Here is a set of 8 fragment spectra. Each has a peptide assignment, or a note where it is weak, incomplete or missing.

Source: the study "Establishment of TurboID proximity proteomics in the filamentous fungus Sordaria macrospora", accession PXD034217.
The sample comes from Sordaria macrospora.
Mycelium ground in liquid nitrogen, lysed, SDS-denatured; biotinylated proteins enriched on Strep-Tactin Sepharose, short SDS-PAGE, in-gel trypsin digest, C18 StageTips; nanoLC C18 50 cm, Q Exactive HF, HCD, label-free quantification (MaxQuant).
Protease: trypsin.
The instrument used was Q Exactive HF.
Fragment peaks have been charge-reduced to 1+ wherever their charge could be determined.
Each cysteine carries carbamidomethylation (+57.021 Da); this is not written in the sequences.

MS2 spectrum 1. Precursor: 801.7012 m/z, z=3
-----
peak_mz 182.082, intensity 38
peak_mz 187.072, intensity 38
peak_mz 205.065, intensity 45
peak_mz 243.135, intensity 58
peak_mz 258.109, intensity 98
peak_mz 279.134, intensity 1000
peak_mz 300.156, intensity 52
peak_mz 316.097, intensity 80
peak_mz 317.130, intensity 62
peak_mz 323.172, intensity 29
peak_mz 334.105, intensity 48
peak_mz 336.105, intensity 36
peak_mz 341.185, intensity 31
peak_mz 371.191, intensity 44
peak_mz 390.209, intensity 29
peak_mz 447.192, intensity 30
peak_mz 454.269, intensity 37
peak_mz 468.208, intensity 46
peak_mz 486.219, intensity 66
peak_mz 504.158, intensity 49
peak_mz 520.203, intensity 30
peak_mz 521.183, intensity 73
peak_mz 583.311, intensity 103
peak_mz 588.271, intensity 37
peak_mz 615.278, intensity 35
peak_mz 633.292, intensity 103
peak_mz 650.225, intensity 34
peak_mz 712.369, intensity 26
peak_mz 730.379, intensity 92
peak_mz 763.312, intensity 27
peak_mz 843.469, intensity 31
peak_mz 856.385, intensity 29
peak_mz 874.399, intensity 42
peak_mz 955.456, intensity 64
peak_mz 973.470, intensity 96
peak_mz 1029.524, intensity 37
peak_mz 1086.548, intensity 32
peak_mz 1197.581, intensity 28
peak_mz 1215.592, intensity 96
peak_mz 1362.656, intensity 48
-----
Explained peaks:
182.082  y1
279.134  y2
258.109  b3
371.191  b4
486.219  b5
633.292  b6
874.399  b9
973.470  b10
1086.548  b11
1215.592  b12
1362.656  b13
447.192  y4-NH3
468.208  b5-H2O
615.278  b6-H2O
856.385  b9-H2O
955.456  b10-H2O
1197.581  b12-H2O
187.072  internal GE
205.065  internal M(ox)G
243.135  internal EL
300.156  internal GEL
336.105  internal GMM(ox)
341.185  internal PGSV
454.269  internal PGSVL
583.311  internal PGSVLE
Best match: AGELDFPGSVLEFLEGMM(ox)GQPY (weak, 50%); AGELDFPGSVLEFLEGM(ox)MGQPY (weak, 50%)

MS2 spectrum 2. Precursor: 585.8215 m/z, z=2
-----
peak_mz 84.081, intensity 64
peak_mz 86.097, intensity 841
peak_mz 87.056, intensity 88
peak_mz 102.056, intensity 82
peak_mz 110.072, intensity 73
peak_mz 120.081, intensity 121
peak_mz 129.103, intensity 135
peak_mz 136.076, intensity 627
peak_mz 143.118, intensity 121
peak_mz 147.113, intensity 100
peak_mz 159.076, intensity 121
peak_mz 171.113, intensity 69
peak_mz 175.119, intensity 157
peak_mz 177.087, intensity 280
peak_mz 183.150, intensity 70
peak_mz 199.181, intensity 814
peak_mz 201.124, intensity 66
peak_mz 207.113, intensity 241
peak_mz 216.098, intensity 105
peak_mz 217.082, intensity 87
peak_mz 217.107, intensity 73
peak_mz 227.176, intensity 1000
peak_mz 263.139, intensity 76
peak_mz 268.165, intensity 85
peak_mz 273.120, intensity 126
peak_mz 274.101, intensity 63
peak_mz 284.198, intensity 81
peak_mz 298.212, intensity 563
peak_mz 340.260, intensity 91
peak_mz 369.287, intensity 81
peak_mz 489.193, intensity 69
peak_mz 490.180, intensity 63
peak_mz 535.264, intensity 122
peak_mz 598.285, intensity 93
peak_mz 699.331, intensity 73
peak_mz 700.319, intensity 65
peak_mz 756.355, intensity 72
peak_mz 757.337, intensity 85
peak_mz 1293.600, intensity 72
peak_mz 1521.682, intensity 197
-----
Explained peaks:
177.087  y2
227.176  b2
298.212  b3
159.076  y2-H2O
273.120  y3-H2O
274.101  y3-NH3
489.193  y5-H2O
490.180  y5-NH3
699.331  y7-H2O
700.319  y7-NH3
756.355  y8-H2O
757.337  y8-NH3
199.181  a2
143.118  internal AV-CO
171.113  internal AV
201.124  internal LS
216.098  internal NT
217.082  internal SE
268.165  internal GPL
284.198  internal LAV
86.097  immonium L/I
87.056  immonium N
102.056  immonium E
Best match: LLAVGPLSENTG (moderate, 75%)

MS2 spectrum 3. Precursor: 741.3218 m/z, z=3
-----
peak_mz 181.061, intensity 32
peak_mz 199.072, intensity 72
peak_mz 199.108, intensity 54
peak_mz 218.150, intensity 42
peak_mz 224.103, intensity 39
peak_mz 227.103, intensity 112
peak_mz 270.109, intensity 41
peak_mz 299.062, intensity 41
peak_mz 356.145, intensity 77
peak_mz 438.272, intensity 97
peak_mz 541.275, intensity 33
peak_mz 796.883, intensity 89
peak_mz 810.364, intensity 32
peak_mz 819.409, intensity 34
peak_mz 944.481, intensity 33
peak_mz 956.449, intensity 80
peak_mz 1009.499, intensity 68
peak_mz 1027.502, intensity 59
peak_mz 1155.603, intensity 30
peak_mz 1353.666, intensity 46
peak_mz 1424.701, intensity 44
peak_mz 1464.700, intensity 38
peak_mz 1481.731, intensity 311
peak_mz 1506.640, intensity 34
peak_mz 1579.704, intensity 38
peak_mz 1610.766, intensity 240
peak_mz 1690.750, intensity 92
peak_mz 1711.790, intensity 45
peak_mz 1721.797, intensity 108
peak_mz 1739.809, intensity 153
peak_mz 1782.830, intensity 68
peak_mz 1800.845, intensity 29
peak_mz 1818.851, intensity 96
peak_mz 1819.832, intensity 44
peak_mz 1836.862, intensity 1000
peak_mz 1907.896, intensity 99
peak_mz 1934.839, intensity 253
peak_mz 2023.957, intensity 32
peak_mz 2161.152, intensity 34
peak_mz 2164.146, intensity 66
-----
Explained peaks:
218.150  y2
819.409  y7
1027.502  y9
1155.603  y10
1579.704  y14
1934.839  y17
1009.499  y9-H2O
1353.666  y12-H3PO4
1424.701  y13-H3PO4
1481.731  y14-H3PO4
1610.766  y15-H3PO4
1739.809  y16-H3PO4
1836.862  y17-H3PO4
1907.896  y18-H3PO4
199.072  b2-H2O
270.109  b3-H2O
199.108  internal PE-CO
227.103  internal PE
356.145  internal PEE
Best match: ESAPEEGAS(ph)EKAHEEETLAK (strong, 95%)
Matched intensity: 70% | Backbone bonds with an ion: 6 of 19

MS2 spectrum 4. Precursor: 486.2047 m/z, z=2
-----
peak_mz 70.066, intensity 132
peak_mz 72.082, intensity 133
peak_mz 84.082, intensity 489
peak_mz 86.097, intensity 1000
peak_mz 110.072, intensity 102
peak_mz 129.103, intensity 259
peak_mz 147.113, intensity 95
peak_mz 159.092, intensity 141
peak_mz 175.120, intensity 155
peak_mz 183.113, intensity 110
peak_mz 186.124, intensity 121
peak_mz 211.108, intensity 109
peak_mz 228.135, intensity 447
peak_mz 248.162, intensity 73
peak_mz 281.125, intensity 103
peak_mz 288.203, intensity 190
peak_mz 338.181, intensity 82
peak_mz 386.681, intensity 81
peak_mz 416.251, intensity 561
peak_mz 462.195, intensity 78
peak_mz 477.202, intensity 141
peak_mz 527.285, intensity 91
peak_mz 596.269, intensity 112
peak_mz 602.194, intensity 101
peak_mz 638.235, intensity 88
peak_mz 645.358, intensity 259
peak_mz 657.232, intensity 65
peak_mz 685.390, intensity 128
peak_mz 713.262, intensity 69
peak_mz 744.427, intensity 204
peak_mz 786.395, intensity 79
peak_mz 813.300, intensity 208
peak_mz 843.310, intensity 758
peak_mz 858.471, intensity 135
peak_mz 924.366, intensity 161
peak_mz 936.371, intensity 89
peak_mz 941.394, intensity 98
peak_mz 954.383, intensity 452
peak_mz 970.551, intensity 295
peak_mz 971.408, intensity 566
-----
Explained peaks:
175.120  y1
338.181  y2
596.269  y4
Best match: EGGMEEYR isolated at M+1 (moderate, 65%)

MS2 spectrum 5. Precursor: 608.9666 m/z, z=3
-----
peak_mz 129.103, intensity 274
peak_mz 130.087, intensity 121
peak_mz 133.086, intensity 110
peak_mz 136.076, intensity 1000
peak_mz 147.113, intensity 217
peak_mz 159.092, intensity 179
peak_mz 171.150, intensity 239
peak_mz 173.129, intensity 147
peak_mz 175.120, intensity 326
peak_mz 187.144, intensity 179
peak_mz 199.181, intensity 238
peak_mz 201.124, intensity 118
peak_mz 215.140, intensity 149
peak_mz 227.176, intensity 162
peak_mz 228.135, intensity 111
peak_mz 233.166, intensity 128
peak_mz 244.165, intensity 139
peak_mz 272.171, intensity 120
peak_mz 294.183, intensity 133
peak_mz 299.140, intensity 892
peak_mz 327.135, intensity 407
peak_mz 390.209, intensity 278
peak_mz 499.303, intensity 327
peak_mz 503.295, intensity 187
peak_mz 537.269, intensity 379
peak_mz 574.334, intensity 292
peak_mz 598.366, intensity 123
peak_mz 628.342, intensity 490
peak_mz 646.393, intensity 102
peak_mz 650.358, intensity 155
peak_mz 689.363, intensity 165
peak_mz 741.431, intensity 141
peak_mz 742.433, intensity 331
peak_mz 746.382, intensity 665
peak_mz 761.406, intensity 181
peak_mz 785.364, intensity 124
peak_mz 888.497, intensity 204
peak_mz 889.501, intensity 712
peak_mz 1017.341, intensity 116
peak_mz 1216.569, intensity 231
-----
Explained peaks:
175.120  y1
390.209  y3
503.295  y4
574.334  y5
689.363  y6
746.382  y7
136.076  immonium Y
Best match: GGAYDELTATVGDALSQR isolated at M+1 (strong, 90%)
Matched intensity: 28% | Backbone bonds with an ion: 6 of 17

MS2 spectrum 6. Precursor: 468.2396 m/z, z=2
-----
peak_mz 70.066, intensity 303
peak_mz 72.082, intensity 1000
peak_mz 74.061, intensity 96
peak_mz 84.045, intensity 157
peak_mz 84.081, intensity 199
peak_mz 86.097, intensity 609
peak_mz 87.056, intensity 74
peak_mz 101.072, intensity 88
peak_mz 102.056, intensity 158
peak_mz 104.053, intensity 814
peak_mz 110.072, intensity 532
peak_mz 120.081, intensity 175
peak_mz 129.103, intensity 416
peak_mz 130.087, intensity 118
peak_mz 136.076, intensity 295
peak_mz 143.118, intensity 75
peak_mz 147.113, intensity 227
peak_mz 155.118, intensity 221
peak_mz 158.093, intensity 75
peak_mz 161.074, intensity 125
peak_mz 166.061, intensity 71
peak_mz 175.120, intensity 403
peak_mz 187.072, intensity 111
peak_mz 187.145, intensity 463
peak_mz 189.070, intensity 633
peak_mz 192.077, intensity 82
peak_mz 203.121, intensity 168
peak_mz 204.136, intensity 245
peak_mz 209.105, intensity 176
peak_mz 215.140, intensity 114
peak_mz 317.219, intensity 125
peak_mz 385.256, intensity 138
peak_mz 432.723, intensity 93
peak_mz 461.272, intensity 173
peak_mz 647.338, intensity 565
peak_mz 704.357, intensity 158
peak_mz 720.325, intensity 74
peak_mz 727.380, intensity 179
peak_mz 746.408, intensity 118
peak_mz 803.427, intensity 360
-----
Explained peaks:
147.113  y1
204.136  y2
317.219  y3
461.272  y5
647.338  y7
746.408  y8
803.427  y9
189.070  b2
129.103  y1-H2O
130.087  y1-NH3
161.074  a2
187.072  internal GE
72.082  immonium V
84.045  immonium E-H2O
84.081  immonium K-NH3
86.097  immonium L/I
102.056  immonium E
104.053  immonium M
Best match: MGVGEGSIGK isolated at M+1 (very strong, 99%)
Matched intensity: 60% | Backbone bonds with an ion: 7 of 9

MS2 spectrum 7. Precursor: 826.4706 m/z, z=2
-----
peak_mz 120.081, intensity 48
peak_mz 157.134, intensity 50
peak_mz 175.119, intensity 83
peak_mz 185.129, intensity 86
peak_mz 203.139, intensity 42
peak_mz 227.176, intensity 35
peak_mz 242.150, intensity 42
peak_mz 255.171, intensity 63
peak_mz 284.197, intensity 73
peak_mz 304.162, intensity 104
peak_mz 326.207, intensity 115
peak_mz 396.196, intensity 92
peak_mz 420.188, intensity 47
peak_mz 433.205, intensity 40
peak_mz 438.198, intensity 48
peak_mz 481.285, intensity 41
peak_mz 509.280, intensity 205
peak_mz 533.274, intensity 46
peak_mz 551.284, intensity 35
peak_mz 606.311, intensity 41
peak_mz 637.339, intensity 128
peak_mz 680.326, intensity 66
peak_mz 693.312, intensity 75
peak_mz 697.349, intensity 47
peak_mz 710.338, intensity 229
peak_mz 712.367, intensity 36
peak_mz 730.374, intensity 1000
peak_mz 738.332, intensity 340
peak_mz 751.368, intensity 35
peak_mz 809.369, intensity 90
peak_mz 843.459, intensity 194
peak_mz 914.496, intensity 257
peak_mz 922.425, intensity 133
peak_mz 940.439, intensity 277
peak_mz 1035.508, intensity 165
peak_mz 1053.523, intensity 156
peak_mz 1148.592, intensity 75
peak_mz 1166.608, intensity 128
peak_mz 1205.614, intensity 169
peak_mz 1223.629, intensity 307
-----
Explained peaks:
203.139  y2
697.349  b7
940.439  b10
1053.523  b11
1166.608  b12
1223.629  b13
185.129  y2-H2O
438.198  b5-NH3
551.284  b6-NH3
680.326  b7-NH3
751.368  b8-NH3
922.425  b10-H2O
1035.508  b11-H2O
1148.592  b12-H2O
1205.614  b13-H2O
284.197  internal ILG
Best match: QPGATLEAGDILGILAL (strong, 90%)
Matched intensity: 35% | Backbone bonds with an ion: 6 of 16

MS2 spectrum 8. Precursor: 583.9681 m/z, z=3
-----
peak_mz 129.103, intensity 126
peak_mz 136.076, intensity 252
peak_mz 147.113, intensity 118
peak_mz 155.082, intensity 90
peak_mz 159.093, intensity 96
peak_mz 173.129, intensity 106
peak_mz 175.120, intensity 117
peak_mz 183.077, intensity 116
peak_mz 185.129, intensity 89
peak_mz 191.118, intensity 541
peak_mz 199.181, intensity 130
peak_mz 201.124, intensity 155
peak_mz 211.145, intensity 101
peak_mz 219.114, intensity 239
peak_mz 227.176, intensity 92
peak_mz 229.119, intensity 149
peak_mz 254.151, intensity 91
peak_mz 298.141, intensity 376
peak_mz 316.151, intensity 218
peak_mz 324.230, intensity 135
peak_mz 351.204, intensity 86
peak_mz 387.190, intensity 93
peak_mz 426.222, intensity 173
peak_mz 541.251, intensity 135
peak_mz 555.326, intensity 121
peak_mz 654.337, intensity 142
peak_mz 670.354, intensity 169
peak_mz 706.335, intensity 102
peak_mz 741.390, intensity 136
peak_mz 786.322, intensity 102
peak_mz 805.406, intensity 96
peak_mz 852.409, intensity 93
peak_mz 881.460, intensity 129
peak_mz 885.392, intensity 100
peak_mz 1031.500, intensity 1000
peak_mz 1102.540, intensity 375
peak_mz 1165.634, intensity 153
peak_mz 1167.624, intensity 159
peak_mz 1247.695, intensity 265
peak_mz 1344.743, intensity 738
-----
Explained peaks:
147.113  y1
706.335  y5
805.406  y6
1031.500  y8
1102.540  y9
219.114  b2
129.103  y1-H2O
191.118  a2
298.141  internal APE
316.151  internal LDS
387.190  internal DSIA
786.322  internal PEVCHY
136.076  immonium Y
Best match: AFLDSIAPEVCHYVK isolated at M+1 (strong, 90%)
Matched intensity: 47% | Backbone bonds with an ion: 6 of 14